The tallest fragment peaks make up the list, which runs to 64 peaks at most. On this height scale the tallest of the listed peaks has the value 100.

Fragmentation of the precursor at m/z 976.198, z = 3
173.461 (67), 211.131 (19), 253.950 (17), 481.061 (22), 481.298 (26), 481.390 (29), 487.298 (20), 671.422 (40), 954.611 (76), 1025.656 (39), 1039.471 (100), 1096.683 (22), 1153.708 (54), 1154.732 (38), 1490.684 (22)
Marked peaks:
487.298  y5+
671.422  y7+ +AL
954.611  y10+ +GLL
1025.656  y11+ +A
1096.683  y12+ +A
1153.708  y13+ +G
1039.471  b12+
1490.684  b16+
Proposed peptides:
1) VEPGGGAAEEAAPPWALGLGAAGLLALAAVAR | 0.90
Molecular formula: C132H212N36O39
Explained intensity: 63%
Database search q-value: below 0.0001
Measured neutral mass: 2925.572 Da

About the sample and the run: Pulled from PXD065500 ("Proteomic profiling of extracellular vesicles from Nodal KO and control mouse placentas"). Species: Mus musculus. Proteolysis was carried out with trypsin. Instrument used: Orbitrap Fusion.